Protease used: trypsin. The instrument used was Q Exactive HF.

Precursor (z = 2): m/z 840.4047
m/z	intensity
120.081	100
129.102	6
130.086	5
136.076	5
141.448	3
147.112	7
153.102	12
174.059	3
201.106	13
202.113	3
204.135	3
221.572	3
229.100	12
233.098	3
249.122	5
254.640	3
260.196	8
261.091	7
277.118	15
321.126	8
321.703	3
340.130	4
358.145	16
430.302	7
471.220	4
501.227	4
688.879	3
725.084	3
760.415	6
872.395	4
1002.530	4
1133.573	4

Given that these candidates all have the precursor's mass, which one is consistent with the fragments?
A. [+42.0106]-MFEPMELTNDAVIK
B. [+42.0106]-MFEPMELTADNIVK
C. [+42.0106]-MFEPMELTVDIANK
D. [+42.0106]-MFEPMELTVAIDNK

Answer A: [+42.0106]-MFEPMELTNDAVIK. The counts of b and y ions that match are 8 for A, 6 for B, 6 for C and 6 for D.

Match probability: 99%
Assigned peaks:
120.081,imm. F
129.102,y1-H2O
130.086,y1-NH3
147.112,y1
174.059,b1
201.106,int. PM-CO
229.100,int. PM
249.122,int. FE-CO
260.196,y2
261.091,int. ME
277.118,int. FE
321.126,b2
340.130,int. EPM-H2O
358.145,int. EPM
430.302,y4
760.415,y7
1002.530,y9
1133.573,y10